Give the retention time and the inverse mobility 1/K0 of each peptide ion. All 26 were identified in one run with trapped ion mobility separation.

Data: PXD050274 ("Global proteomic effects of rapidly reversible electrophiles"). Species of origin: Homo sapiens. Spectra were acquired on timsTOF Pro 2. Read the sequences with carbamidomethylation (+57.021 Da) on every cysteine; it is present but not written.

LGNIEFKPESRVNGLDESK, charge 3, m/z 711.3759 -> 1/K0 0.983, RT 28.2 min
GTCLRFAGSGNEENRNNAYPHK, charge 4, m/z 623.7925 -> 1/K0 0.859, RT 19.9 min
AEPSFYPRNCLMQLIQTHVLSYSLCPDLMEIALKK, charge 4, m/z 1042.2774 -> 1/K0 1.156, RT 50.9 min
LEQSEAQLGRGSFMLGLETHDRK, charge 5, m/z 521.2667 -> 1/K0 0.777, RT 30.1 min
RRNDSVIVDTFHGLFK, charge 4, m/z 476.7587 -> 1/K0 0.782, RT 35.2 min
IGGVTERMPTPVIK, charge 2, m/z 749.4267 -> 1/K0 1.032, RT 28.6 min
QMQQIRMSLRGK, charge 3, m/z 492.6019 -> 1/K0 0.746, RT 22.1 min
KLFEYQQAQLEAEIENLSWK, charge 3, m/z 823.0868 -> 1/K0 1.040, RT 44.4 min
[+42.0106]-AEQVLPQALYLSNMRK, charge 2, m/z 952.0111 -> 1/K0 1.163, RT 41.5 min
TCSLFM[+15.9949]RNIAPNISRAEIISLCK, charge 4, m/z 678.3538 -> 1/K0 0.937, RT 36.2 min
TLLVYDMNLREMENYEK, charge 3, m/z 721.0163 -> 1/K0 0.910, RT 38.7 min
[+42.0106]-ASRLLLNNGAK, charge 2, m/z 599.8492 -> 1/K0 0.946, RT 29.1 min
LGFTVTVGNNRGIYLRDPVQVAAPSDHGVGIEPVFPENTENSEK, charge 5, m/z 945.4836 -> 1/K0 1.143, RT 39.6 min
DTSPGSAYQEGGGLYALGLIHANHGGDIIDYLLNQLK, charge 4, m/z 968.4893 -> 1/K0 1.066, RT 55.5 min
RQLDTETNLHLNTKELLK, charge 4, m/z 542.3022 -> 1/K0 0.816, RT 28.0 min
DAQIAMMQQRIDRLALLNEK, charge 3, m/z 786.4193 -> 1/K0 0.950, RT 38.4 min
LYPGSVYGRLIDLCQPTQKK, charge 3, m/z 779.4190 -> 1/K0 1.029, RT 42.4 min
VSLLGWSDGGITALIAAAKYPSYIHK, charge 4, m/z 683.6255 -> 1/K0 0.918, RT 48.6 min
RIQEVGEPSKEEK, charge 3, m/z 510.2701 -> 1/K0 0.799, RT 14.4 min
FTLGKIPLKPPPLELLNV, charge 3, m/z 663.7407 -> 1/K0 0.831, RT 47.6 min
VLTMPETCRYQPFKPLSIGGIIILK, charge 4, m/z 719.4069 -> 1/K0 0.961, RT 44.1 min
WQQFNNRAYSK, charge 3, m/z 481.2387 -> 1/K0 0.748, RT 21.8 min
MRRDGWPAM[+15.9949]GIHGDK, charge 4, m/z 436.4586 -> 1/K0 0.731, RT 18.9 min
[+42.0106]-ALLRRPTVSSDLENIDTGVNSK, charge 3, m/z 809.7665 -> 1/K0 0.931, RT 34.5 min
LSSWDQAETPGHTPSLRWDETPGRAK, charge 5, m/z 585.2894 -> 1/K0 0.855, RT 29.1 min
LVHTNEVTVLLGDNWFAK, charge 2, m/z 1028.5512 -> 1/K0 1.192, RT 42.8 min